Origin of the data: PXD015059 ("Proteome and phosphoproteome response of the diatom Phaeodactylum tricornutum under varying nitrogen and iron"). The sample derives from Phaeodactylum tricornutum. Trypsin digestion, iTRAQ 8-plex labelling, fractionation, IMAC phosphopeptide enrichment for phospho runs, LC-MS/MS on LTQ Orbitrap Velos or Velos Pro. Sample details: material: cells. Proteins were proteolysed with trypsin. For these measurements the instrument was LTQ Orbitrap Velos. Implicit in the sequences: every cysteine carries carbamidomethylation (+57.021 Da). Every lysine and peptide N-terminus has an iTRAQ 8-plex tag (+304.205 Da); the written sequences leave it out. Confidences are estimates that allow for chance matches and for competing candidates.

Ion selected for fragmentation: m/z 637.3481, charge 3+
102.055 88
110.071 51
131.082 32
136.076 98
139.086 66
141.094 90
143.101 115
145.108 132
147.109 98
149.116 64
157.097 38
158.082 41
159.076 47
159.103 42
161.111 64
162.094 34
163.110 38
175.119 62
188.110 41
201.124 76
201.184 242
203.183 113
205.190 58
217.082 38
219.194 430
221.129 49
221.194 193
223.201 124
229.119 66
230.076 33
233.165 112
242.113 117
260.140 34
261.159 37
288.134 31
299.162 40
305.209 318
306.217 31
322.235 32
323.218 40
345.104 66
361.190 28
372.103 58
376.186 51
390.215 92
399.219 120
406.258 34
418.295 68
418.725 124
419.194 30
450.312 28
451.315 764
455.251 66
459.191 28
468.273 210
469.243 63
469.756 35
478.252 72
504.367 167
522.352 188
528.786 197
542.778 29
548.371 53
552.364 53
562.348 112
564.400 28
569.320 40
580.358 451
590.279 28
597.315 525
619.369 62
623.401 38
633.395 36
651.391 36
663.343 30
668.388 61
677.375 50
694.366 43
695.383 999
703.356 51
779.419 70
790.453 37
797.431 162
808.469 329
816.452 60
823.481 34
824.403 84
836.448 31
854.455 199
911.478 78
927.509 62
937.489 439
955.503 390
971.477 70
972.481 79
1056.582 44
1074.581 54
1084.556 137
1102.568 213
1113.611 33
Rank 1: YEVTGTFIDEK - confident, 99%
Mass error: -3.6 ppm
Share of listed intensity explained: 56%
Bond coverage: 9 of 10
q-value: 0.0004
Source protein: Thioredoxin domain-containing protein (PTTT1_LOCUS10947, A0A8J9SYI2)
Protein's organism: Phaeodactylum tricornutum
Stretches of unproven order: V3-T4
Ions assigned: y1 (451.315), y2 (580.358), y3 (695.383), y4 (808.469), y6 (1056.582), y7 (1113.611), b1 (468.273), b2 (597.315), b4 (797.431), b5 (854.455), b6 (955.503), b7 (1102.568), y2-H2O (562.348), y3-H2O (677.375), y4-H2O (790.453), y5-NH3^2+ (469.756), b4-H2O (779.419), b5-H2O (836.448), b6-H2O (937.489), b7-H2O (1084.556), a2 (569.320), a3 (668.388), a6 (927.509), internal-TG-CO (131.082), internal-TG (159.076), internal-VT (201.124), internal-EV (229.119), internal-FI-CO (233.165), internal-FI (261.159), internal-FID (376.186), immonium E (102.055), immonium Y (136.076), tag ion (305.209)